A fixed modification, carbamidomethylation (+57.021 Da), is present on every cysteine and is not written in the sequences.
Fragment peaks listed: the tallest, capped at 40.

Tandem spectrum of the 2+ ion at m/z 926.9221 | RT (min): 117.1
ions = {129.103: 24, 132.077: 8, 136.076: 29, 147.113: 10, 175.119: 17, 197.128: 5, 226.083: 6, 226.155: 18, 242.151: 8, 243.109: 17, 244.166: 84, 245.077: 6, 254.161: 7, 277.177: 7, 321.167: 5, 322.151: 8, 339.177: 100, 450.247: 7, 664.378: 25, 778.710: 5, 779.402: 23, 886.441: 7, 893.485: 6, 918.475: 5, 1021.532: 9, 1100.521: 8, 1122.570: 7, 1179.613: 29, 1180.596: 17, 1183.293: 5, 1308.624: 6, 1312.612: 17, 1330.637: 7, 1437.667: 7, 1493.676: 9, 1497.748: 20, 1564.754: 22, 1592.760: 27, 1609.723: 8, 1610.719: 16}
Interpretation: NQGDEEGTEIDTLQFR picked at isotope +1
Assignment confidence: probable, 90%
PTMs: none
Molecular formula: C76H118N22O32
Calculated monoisotopic mass: 1850.8282 Da
Cleavages seen: 10 of 15
Source protein: DNA-directed RNA polymerases I and III subunit RPAC1 (POLR1C, O15160)
Residues: 126-141
Protein's organism: Homo sapiens
Peak annotations: 175.119 [y1 +R]; 450.247 [y3 +QF]; 664.378 [y5 +TL]; 779.402 [y6 +D]; 1021.532 [y8 +EI]; 1122.570 [y9 +T]; 1179.613 [y10 +G]; 1308.624 [y11 +E]; 1437.667 [y12 +E]; 1609.723 [y14 +GD]; 243.109 [b2 +NQ]; 226.083 [b2-NH3]; 1610.719 [y14 isotope]

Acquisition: Species sampled: Homo sapiens. Recorded for this sample: material: colon mucosa biopsy; clinical group: rheumatoid arthritis, gastrointestinal healthy; method: label-free LC-MS/MS, Q Exactive Plus, positive DDA. The protease used was trypsin. For these spectra the fragmentation method was HCD.